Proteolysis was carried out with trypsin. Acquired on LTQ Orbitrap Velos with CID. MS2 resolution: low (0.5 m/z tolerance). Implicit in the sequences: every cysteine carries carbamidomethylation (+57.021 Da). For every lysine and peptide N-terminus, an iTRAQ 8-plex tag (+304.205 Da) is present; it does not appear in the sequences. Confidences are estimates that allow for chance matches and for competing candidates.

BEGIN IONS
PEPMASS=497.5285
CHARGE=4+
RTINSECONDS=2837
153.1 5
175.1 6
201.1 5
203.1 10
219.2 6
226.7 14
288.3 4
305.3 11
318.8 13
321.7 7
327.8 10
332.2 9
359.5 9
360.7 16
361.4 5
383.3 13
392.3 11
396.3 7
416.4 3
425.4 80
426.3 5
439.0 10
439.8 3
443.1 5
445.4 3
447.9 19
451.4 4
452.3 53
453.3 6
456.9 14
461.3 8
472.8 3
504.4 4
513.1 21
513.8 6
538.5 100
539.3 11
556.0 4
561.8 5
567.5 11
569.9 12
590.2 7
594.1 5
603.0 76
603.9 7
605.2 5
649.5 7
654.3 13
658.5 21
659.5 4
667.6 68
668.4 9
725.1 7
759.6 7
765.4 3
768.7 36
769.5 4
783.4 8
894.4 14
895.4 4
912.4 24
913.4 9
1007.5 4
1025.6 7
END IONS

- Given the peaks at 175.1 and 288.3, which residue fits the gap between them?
  Difference 113.2, in line with leucine or isoleucine (L/I) (residue mass 113.1).

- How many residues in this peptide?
  A total of 11 residues.

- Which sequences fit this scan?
  M[+15.9949]SDEEILEKLR (prob. 0.99)

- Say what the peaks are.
  175.1: y1, 226.7: b1++, 288.3: y2, 327.8: b3++, 359.5: y6+++, 360.7: y3++, 392.3: b4++, 425.4: y4++, 447.9: b5-H2O++, 452.3: b1, 453.3: b1 isotope, 456.9: b5++, 513.1: b6++ or y10+++, 538.5: y6++, 569.9: b7++, 603.0: y7++, 654.3: b3, 658.5: y8-H2O++, 667.6: y8++, 725.1: y9++, 765.4: b4-H2O, 768.7: y10++, 783.4: b4, 894.4: b5-H2O, 895.4: b5-H2O isotope, 912.4: b5, 913.4: b5 isotope, 1007.5: b6-H2O, 1025.6: b6